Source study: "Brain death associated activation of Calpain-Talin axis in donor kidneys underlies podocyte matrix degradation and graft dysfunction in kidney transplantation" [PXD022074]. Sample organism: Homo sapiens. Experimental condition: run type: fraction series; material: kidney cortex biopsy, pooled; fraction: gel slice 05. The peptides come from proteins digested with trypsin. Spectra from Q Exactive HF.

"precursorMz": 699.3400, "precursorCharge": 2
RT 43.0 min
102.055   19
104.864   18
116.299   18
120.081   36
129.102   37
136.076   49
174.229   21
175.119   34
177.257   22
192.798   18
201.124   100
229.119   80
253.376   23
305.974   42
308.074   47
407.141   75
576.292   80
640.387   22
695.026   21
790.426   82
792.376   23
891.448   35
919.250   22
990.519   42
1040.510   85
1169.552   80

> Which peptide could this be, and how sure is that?
VEESYTILC[Carbamidomethyl]QR
Certainty: 99%

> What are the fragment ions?
imm(E) at 102.055, imm(Y) at 136.076, y1 at 175.119, a2 at 201.124, b2 at 229.119, y4 at 576.292, y6 at 790.426, y8 at 1040.510, y9 at 1169.552